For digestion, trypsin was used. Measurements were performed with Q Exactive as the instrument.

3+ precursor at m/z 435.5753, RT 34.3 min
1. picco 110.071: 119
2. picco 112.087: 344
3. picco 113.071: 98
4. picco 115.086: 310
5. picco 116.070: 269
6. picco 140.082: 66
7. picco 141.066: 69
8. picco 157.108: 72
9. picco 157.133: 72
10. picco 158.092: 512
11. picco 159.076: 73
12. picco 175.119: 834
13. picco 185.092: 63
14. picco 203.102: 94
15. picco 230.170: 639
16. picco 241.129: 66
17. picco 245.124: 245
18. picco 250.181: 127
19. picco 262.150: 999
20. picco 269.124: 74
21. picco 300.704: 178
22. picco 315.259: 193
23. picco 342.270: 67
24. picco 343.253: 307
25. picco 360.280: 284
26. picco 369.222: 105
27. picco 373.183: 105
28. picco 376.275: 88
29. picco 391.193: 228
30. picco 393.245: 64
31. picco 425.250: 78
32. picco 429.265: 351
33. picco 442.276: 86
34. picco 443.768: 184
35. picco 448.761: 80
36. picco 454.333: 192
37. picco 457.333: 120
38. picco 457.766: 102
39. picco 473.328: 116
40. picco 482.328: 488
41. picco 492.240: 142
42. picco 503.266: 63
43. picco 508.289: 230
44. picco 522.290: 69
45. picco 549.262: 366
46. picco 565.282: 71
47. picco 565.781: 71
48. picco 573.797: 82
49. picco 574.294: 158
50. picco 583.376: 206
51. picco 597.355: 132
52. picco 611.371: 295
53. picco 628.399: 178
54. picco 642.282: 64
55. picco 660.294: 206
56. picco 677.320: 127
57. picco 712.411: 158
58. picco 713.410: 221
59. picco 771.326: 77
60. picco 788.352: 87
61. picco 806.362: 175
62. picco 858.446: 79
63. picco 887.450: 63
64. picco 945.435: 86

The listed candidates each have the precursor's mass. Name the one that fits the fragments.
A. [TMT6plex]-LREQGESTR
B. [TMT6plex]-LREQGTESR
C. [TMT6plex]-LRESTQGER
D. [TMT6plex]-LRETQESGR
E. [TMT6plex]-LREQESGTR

The answer is B, [TMT6plex]-LREQGTESR. Ion types: b and y; matched: 8 for A, 12 for B, 7 for C, 6 for D and 7 for E.

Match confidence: 99%
Matched peaks:
immonium R-NH3	112.087
internal GT-H2O	141.066
y1-H2O	157.108
y1-NH3	158.092
internal GT	159.076
y1	175.119
tag ion	230.170
y2-NH3	245.124
b2++	250.181
y2	262.150
a1	315.259
b1	343.253
y3-H2O	373.183
y3	391.193
b6-H2O++	448.761
b6++	457.766
b2-NH3	482.328
y4	492.240
b7++	522.290
y5	549.262
b3-NH3	611.371
b3	628.399
y6-NH3	660.294
y6	677.320
y7-H2O	788.352
y7	806.362
y8-NH3	945.435